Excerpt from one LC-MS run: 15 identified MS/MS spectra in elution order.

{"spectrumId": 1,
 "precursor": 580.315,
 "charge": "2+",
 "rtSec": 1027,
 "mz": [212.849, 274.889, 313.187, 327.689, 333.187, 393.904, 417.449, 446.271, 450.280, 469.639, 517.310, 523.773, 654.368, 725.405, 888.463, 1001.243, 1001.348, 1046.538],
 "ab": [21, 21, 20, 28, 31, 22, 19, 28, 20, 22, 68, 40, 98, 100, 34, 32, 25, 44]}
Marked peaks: 327.689 y6++, 333.187 y3, 446.271 y4, 517.310 y5, 523.773 y10++, 654.368 y6, 725.405 y7, 888.463 y8, 1046.538 y10
ID: IGTYAHAISAR, 99%
Mods: none
Formula: C51H82N16O15

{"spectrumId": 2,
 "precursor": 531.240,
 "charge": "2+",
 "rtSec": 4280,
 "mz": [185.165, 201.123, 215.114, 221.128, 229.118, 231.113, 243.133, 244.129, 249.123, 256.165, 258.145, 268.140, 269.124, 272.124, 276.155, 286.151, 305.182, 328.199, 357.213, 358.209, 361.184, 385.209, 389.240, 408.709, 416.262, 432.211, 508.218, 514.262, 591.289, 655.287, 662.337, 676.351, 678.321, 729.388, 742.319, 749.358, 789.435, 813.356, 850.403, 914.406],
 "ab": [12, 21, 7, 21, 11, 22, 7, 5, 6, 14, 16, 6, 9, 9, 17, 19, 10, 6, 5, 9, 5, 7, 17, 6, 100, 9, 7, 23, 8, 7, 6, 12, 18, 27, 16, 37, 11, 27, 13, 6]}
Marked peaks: 221.128 a2, 231.113 b2-H2O, 249.123 b2, 361.184 y3, 508.218 y4, 591.289 y5-CH4SO, 655.287 y5, 678.321 y6-CH4SO, 742.319 y6, 749.358 y7-CH4SO, 813.356 y7, 850.403 y8-CH4SO, 914.406 y8
ID: FTASFM[Oxidation]ADR, 99%
Mods: oxidation on M6
Formula: C46H68N12O15S

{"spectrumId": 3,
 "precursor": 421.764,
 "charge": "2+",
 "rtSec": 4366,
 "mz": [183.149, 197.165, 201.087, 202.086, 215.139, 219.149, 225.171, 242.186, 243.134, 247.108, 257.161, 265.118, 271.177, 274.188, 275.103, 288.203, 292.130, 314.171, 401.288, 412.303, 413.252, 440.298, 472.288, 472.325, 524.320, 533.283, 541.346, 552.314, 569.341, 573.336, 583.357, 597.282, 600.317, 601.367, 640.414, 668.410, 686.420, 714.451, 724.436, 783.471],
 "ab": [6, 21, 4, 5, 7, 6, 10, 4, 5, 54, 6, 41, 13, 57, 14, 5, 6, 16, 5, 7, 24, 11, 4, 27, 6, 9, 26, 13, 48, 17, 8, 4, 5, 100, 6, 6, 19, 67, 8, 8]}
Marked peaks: 257.161 y2-NH3, 274.188 y2, 412.303 a4, 413.252 precursor-NH3++, 440.298 b4, 541.346 a5, 552.314 b5-NH3, 569.341 b5, 573.336 y5, 640.414 a6, 668.410 b6, 686.420 y6
ID: RLGIEVR, 99%
Mods: none
Formula: C36H67N13O10
Looks chimeric with: KIEAIIR (2+), giving 242.186 b2, 288.203 y2, 401.288 y3, 472.325 y4, 601.367 y5, 714.451 y6

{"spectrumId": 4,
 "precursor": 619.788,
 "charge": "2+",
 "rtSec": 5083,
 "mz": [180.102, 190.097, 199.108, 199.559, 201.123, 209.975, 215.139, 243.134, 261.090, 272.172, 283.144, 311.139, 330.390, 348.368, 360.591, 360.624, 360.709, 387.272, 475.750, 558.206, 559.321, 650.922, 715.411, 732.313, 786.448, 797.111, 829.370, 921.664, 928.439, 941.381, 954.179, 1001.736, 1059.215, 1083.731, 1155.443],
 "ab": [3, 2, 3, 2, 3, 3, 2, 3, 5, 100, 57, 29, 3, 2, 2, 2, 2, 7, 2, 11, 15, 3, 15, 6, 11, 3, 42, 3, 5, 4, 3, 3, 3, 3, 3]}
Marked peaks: 199.108 int PT, 272.172 y2, 283.144 a2, 311.139 b2, 558.206 int PTEDD, 732.313 y6, 829.370 y7, 928.439 y8
ID: FYVPTEDDPR, 90%
Mods: none
Formula: C56H79N13O19
Looks chimeric with: LM[Oxidation]AHDENNEAGVGDLVR (3+), giving 387.272 y3, 559.321 y5, 715.411 y7, 786.448 y8, 941.381 b8

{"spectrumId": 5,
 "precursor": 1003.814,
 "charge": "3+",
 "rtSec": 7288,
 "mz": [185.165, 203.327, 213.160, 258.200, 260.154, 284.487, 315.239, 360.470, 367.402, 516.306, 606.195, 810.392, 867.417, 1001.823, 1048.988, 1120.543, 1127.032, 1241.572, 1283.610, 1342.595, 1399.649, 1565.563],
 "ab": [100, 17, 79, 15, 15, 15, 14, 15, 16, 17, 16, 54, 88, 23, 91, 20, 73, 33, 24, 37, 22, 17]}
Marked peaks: 185.165 a2, 213.160 b2, 810.392 y13++, 867.417 y14++, 1048.988 y17++, 1120.543 y9-NH3, 1127.032 y19++, 1241.572 y21++, 1283.610 y10-NH3, 1342.595 y23++
ID: LVLSDNDGVFTDNGVYYSERGEEFKR, 90%
Mods: none
Formula: C132H197N35O46

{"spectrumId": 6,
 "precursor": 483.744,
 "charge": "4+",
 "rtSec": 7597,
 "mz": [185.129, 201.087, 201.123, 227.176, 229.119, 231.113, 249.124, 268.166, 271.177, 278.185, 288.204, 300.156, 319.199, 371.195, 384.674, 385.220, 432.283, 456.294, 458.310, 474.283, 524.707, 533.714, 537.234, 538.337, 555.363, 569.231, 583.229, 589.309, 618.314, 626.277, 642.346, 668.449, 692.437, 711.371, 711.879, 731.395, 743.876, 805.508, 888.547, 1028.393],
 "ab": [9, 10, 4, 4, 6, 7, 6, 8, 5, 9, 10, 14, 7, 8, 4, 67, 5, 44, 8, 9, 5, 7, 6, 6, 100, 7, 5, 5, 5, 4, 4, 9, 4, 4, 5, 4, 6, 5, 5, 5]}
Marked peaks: 268.166 int LPG, 271.177 y2-NH3, 278.185 y5++, 288.204 y2, 300.156 b3, 384.674 b7-H2O++, 458.310 y4, 538.337 y5-NH3, 555.363 y5, 642.346 y11++, 668.449 y6, 805.508 y7, 888.547 y8-CH4SO
ID: VAEFSDHGHM[Oxidation]HLPGLLR, 90%
Mods: oxidation on M10
Formula: C85H130N26O24S

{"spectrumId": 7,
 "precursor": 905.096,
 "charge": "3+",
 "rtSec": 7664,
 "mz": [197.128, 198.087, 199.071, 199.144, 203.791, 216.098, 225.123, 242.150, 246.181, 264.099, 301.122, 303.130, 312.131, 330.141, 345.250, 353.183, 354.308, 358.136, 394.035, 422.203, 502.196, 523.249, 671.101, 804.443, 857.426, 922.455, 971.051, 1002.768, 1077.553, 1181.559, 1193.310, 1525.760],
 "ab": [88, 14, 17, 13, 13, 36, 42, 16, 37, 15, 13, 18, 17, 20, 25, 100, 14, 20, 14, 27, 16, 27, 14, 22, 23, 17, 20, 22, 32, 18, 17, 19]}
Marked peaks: 197.128 a2, 198.087 int QS-H2O, 199.144 int VV, 216.098 int QS, 225.123 b2, 242.150 int IQ, 246.181 y2, 303.130 int STN, 312.131 int NSQ-H2O, 330.141 int NSQ, 345.250 y3, 353.183 b3, 358.136 int NEN, 422.203 b4-H2O, 523.249 b5-H2O, 922.455 y16++, 1077.553 y9
ID: [Gln->pyro-Glu]-QIQSTNSQMTSGDFKDFNENIVVK, 90%
Mods: cyclisation to pyroglutamate on the N-terminus
Formula: C116H181N31O42S

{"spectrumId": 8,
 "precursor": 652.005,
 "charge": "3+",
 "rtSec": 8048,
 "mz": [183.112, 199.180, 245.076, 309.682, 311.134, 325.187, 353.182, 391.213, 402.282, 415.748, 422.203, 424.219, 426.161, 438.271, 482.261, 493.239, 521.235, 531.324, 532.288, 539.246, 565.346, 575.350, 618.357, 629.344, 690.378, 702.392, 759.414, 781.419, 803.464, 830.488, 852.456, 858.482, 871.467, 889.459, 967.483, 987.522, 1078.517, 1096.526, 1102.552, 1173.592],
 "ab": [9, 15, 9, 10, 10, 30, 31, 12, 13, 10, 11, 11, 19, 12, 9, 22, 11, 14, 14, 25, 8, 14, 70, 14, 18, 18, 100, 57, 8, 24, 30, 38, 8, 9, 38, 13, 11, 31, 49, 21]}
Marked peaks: 245.076 int ED, 309.682 y5++, 391.213 y6++, 402.282 y3, 531.324 y4, 532.288 b4, 618.357 y5, 702.392 b6, 759.414 b7, 781.419 y6, 830.488 a8, 852.456 y7, 858.482 b8, 967.483 y8, 987.522 b9, 1078.517 y9-H2O, 1096.526 y9, 1102.552 b10, 1173.592 b11
ID: FRLDLGGVEDAYSEVKR, 99%
Mods: none
Formula: C86H136N24O28

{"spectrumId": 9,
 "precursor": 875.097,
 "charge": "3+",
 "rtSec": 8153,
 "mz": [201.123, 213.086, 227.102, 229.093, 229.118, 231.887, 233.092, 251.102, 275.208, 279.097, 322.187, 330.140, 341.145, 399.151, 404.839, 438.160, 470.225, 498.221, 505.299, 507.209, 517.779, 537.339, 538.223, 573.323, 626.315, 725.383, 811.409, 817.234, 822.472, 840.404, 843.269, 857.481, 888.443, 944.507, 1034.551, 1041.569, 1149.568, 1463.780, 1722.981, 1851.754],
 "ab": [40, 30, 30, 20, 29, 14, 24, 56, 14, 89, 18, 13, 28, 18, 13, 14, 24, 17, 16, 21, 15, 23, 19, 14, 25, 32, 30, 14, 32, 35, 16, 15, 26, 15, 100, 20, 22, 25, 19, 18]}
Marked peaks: 251.102 a2, 279.097 b2, 330.140 int NNT, 341.145 int PEN, 399.151 int PDEG, 498.221 int PDEGV, 507.209 b4, 517.779 y9++, 537.339 y4, 626.315 int PDEGVK, 822.472 y7, 1034.551 y9, 1149.568 y10
ID: YDLDPENNTVSLLDPDEGVKVYK, 90%
Mods: none
Formula: C116H179N27O42

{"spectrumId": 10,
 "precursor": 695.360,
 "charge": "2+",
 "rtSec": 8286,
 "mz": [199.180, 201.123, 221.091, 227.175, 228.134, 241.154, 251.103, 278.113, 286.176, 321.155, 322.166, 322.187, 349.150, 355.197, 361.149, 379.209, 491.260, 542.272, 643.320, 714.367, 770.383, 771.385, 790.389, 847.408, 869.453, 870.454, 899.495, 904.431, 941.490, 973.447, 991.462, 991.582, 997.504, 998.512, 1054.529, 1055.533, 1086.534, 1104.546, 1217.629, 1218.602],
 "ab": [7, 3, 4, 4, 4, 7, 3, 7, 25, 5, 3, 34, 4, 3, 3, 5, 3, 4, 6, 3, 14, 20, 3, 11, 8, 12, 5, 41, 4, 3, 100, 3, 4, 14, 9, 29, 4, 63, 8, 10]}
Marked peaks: 199.180 int IL-CO, 201.123 int LS, 227.175 int IL, 286.176 b3, 349.150 int SGGF, 379.209 y3, 542.272 y4, 643.320 y5, 790.389 y6, 847.408 y7, 904.431 y8, 973.447 y9-H2O, 991.462 y9, 1086.534 y10-H2O, 1104.546 y10, 1217.629 y11
ID: TAILSGGFTYFGR, 99%
Mods: none
Formula: C65H96N16O18
Looks chimeric with: GLYGGAVGYLDFR (2+), giving 322.187 y2, 770.383 y6, 869.453 y7, 997.504 y9, 1054.529 y10

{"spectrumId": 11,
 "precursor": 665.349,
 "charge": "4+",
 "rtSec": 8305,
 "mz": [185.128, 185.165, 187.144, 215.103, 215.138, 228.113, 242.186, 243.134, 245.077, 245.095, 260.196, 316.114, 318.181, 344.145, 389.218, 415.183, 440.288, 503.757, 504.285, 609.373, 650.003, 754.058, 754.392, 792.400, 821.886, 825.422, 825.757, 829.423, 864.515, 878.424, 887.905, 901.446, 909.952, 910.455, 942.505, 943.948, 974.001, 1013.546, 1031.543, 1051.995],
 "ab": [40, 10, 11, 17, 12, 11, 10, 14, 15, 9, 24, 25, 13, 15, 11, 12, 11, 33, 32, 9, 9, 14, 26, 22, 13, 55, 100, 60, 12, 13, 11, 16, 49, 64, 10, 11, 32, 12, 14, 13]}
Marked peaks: 185.128 b2, 187.144 y3++, 242.186 y2-H2O, 260.196 y2, 316.114 int DEA, 344.145 int VDE, 415.183 int VDEA, 754.058 y20+++, 754.392 y20+++ 13C, 792.400 b15++, 825.422 y22+++, 825.757 y22+++ 13C, 901.446 y16-NH3++, 909.952 y16++, 910.455 y16++ 13C, 974.001 y17++
ID: AIVDEALKGGTDRQENEMLNTLIK, 90%
Mods: none
Formula: C112H192N32O40S

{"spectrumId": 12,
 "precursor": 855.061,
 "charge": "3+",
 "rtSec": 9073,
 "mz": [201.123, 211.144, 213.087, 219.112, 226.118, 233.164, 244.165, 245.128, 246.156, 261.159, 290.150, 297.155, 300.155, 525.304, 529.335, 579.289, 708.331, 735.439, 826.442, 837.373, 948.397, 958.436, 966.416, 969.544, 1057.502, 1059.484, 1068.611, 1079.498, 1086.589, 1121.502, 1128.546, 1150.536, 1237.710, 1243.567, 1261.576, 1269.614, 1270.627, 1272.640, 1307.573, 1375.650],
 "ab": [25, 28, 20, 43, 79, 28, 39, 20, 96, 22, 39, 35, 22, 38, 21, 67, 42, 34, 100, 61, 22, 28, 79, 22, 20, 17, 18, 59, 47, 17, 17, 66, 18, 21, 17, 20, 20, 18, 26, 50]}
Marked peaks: 201.123 int SL, 226.118 int PQ, 245.128 int FP, 246.156 y2, 290.150 y5++, 297.155 int PQA, 300.155 int LAD, 579.289 y5, 708.331 y6, 837.373 y7, 948.397 y8-H2O, 966.416 y8, 1079.498 y9, 1150.536 y10, 1261.576 y11-NH3, 1375.650 y12
ID: VSSLADYM[Oxidation]ASFPQALEEEGFEAR, 90%
Mods: oxidation on M8
Formula: C112H167N27O40S

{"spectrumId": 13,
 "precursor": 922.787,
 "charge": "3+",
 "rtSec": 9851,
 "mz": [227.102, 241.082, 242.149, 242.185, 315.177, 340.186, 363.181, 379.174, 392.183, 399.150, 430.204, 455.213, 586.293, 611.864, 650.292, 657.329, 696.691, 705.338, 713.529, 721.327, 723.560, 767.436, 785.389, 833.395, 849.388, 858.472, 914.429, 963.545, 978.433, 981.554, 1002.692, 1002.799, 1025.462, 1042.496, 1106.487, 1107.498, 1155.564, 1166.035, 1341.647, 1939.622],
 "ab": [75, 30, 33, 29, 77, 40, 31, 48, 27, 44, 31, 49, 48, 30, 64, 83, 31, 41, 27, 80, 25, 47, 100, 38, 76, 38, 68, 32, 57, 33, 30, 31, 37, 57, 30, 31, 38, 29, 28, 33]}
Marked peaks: 242.185 b2, 315.177 y3-CH4SO, 340.186 b6-NH3++, 379.174 y3, 430.204 y4-CH4SO, 455.213 int PELD, 586.293 y6-CH4SO, 650.292 y6, 657.329 y7-CH4SO, 721.327 y7, 767.436 b7, 785.389 y9-CH4SO, 849.388 y9, 914.429 y10-CH4SO, 963.545 b9-H2O, 978.433 y10, 981.554 b9, 1042.496 y11-CH4SO, 1106.487 y11, 1107.498 y11 13C
ID: KIPELDALTMSYNAIQEGAAGVDM[Oxidation]GR, 90%
Mods: oxidation on M24
Formula: C117H192N32O41S2

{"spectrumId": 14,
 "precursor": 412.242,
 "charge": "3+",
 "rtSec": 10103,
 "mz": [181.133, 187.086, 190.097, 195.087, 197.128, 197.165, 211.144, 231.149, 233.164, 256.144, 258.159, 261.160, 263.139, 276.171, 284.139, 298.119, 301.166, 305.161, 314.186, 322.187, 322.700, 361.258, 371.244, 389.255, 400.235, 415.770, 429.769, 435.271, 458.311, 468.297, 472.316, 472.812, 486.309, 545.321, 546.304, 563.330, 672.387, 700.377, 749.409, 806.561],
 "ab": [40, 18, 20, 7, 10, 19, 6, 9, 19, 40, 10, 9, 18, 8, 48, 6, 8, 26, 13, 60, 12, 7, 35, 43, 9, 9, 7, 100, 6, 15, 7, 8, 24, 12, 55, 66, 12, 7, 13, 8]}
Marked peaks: 211.144 int IP, 233.164 int FI-CO, 256.144 int PW-CO, 258.159 b2-H2O, 261.160 int FI, 276.171 b2, 284.139 int PW, 305.161 y2-NH3, 322.187 y2, 361.258 a3, 371.244 b3-H2O, 389.255 b3, 435.271 y3, 458.311 a4, 468.297 b4-H2O, 486.309 b4, 545.321 y4-H2O, 546.304 y4-NH3, 563.330 y4, 672.387 b5, 749.409 y5
ID: KFIPWQLFR, 99%
Mods: none
Formula: C63H91N15O11

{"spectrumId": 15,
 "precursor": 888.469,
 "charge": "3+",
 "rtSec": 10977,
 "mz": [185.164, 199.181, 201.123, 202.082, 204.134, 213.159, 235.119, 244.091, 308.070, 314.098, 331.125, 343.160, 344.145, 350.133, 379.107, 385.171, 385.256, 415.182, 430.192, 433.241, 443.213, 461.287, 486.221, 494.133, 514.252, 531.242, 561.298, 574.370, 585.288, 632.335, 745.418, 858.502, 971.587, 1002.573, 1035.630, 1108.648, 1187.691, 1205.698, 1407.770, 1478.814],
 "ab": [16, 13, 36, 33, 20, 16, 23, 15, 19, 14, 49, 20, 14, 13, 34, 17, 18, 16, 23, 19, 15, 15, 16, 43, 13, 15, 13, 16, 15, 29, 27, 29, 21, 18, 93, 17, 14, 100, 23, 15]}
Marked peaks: 185.164 int VI-CO, 201.123 b2, 202.082 int SN, 204.134 y2, 213.159 int VI, 235.119 int PH, 244.091 int NE, 331.125 int SNE, 343.160 int NEV, 344.145 int DDL, 385.171 b4-NH3, 415.182 int DDLA, 430.192 int SNEV, 433.241 y5, 443.213 int IVDD, 461.287 int PHLL, 531.242 b5, 561.298 y7, 574.370 int PHLLI, 632.335 y8, 745.418 y9, 858.502 y10, 971.587 y11, 1108.648 y12, 1187.691 y13-H2O, 1205.698 y13, 1407.770 y15, 1478.814 y16
ID: SISNEVIVDDLAAMPHLLIAGATGAGK, 90%
Mods: none
Formula: C116H195N31O38S

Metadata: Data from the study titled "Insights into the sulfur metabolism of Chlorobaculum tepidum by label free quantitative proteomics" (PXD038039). The biological source of the sample is Chlorobaculum tepidum TLS. Experimental condition: material: whole cell lysate; time: 20 hours post incubation. The proteins underwent trypsin digestion. Fragmentation technique: HCD.